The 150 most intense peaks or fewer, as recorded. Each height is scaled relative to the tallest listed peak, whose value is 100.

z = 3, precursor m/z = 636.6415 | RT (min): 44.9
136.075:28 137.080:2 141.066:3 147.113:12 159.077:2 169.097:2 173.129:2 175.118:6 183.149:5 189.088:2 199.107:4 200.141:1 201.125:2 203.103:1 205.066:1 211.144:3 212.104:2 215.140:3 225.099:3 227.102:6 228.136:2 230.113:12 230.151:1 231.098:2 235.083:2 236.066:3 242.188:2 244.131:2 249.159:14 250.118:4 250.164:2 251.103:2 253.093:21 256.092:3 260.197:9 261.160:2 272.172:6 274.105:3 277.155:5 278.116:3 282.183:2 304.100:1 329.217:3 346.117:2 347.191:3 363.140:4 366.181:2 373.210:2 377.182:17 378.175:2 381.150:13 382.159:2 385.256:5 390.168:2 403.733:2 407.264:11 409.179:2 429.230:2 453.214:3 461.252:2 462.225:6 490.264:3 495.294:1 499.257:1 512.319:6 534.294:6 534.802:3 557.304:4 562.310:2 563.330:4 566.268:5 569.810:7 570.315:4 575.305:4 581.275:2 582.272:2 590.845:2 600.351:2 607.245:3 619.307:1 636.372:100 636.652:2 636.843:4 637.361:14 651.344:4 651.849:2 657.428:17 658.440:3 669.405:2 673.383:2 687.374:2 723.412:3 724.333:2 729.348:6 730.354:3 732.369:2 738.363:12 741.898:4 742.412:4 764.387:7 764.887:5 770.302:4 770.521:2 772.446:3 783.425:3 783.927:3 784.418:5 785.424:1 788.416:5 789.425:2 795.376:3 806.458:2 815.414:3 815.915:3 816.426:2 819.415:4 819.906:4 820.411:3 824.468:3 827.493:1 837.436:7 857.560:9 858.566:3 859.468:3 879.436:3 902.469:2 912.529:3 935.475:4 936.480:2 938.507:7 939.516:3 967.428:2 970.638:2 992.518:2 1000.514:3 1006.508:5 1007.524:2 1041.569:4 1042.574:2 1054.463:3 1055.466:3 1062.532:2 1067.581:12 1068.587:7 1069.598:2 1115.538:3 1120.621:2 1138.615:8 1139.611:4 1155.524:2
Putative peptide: DHQPEYPEKDVYFLK
Estimated probability: 0.99
Elemental formula: C89H126N20O27
Theoretical neutral mass: 1906.9101 Da
Precursor error: -3.9 ppm
Cleavages seen: 11 of 14
Interpreted peaks:
- 147.113: y1
- 260.197: y2
- 407.264: y3
- 669.405: y5
- 784.418: y6
- 912.529: y7
- 1041.569: y8
- 1138.615: y9
- 569.810: y9 2+
- 651.344: y10 2+
- 764.387: y12 2+
- 253.093: b2
- 381.150: b3
- 607.245: b5
- 770.302: b6
- 242.188: y2-H2O
- 277.155: y4-NH3 2+
- 1120.621: y9-H2O
- 819.415: y13-H2O 2+
- 819.906: y13-NH3 2+
- 235.083: b2-H2O
- 363.140: b3-H2O
- 225.099: a2
- 390.168: internal-PEY
- 136.075: imm(Y)
- 137.080: imm(Y) M+1
- 570.315: y9 2+ M+1
- 651.849: y10 2+ M+1
- 764.887: y12 2+ M+1
- 785.424: y6 M+1
- 820.411: y13-NH3 2+ M+1
- 1042.574: y8 M+1
- 1139.611: y9 M+1
Another precursor seems to contribute: KGVNLPNTNISLPALTKK (3+), giving b5 512.319, y6 657.428, b7 723.412, b9 938.507

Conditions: Organism: Maribacter sp. MAR_2009_72. The peptides come from proteins digested with trypsin. Fragmentation was carried out by HCD, with Q Exactive HF as the instrument.